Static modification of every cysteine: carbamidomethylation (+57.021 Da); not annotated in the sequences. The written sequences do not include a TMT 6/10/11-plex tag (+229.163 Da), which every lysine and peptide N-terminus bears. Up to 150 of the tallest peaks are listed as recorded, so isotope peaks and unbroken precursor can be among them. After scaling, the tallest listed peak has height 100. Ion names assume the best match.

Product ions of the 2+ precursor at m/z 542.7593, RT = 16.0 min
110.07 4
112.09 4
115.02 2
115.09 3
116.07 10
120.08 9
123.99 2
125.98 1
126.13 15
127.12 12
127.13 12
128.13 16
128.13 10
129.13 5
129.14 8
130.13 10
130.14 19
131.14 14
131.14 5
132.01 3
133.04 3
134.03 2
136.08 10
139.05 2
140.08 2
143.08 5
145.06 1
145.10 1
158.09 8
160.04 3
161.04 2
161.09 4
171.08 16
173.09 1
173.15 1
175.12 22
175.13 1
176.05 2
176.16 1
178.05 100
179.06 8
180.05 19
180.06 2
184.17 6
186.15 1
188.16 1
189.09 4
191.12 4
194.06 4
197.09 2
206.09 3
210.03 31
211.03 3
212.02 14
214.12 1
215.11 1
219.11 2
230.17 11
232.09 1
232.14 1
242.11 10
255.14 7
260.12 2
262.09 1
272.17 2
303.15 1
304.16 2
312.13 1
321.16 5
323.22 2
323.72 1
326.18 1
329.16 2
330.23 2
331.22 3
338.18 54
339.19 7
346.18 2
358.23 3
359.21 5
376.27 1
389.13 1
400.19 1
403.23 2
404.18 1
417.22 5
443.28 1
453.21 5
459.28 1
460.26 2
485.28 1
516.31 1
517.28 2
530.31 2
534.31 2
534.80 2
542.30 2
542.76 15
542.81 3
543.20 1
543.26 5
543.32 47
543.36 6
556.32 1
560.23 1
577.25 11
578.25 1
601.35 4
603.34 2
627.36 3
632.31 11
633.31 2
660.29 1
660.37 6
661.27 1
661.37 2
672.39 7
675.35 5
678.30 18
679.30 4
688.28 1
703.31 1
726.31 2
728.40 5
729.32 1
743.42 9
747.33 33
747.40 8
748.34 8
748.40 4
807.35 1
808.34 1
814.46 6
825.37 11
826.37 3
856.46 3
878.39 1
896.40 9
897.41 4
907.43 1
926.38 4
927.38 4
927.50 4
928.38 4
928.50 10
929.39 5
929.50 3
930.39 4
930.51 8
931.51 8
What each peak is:
- y1 +R, 175.12
- y2 +Y, 338.18
- y3 +D, 453.21
- y6 +TGD, 726.31
- b1 +E, 359.21
- b2 +T, 460.26
- b3 +G, 517.28
- b4 +D, 632.31
- b5 +D, 747.33
- y1-NH3, 158.09
- y2-NH3, 321.16
- b5-H2O, 729.32
- a1, 331.22
- p^2+, 542.76
- TGDD internal, 389.13
- immonium R-NH3, 112.09
- immonium Y, 136.08
- cleaved tag, 230.17
- reporter ion, 126.13
- reporter ion, 127.12
- reporter ion, 127.13
- reporter ion, 128.13
- reporter ion, 128.13
- reporter ion, 129.13
- reporter ion, 129.14
- reporter ion, 130.13
- reporter ion, 130.14
- reporter ion, 131.14
- reporter ion, 131.14
- y2 isotope, 339.19
- p^2+ isotope, 543.26
- b4 isotope, 633.31
- b5 isotope, 748.34
Best hit: ETGDDYR - confident
Formula: C42[13C]4H70N11[15N]O18
Calculated monoisotopic mass: 1083.5036 Da
Error: +0.5 ppm
Explained intensity: 36%
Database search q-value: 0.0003
Protein: m7GpppX diphosphatase (Dcps, Q9DAR7)

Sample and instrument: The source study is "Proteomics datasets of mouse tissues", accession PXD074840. The origin of the sample is Mus musculus. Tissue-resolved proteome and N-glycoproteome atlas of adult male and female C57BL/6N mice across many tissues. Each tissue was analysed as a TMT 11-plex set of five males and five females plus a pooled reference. Sample conditions: strain: C57BL/6N; sex: male and female mixed in TMT set. Protein cleavage by trypsin. The spectra come from Orbitrap Exploris 240, and fragmentation was by HCD.